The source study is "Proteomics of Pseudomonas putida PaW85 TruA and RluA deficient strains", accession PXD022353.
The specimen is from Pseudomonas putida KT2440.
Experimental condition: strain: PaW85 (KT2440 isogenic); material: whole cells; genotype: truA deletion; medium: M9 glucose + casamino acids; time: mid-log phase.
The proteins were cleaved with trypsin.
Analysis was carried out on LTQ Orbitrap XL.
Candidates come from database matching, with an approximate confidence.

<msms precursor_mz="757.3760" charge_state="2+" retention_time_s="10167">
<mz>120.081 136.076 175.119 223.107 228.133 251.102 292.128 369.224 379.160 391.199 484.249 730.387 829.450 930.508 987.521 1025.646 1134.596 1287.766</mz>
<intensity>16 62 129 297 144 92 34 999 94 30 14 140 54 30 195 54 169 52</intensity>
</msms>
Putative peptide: SYQFGTVFVDPPR isolated at M+1 [85%]
PTMs: none
Formula: C71H101N17O20
Share of listed intensity explained: 89%
Bonds covered: 9 of 12
Measured neutral mass: 1512.737 Da (M+1 peak)
Residues whose order the peaks leave open: S1-Y2, F8-V9
Peak labels:
175.119	y_1
369.224	y_3
484.249	y_4
730.387	y_6
829.450	y_7
930.508	y_8
987.521	y_9
1134.596	y_10
251.102	b_2
379.160	b_3
223.107	a_2
292.128	int. YQ
120.081	imm F
136.076	imm Y